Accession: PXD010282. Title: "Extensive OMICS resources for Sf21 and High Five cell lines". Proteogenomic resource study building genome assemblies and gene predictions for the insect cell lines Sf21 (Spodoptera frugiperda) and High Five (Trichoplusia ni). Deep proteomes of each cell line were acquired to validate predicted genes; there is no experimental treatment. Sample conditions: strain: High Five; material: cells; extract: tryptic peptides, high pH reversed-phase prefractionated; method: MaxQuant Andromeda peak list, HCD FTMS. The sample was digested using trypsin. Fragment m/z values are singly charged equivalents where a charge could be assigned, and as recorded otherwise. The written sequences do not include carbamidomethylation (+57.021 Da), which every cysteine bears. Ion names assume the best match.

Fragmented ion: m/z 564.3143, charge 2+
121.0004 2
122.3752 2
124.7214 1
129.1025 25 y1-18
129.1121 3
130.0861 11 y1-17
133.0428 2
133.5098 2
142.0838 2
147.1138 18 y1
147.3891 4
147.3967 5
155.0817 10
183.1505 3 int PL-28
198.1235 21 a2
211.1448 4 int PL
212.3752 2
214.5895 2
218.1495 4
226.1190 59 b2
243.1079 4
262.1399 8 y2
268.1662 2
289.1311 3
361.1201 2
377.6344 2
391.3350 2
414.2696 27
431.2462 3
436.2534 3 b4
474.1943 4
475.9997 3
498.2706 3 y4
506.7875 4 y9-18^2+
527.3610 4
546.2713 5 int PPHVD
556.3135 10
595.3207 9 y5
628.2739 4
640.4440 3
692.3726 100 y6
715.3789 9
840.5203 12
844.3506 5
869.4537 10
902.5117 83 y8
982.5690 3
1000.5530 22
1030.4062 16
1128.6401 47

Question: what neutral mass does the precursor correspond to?
Neutral mass = 2 × (m/z − 1.00728) = 1126.614 Da.

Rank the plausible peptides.
PQPLPPHVDK
Match confidence: 0.99
Could also be: none close

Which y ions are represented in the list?
y1, y2, y4, y5, y6 and y8.

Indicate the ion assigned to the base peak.
Identity of m/z 692.3726: y6 - the last 6 residues (PPHVDK), charge 1+.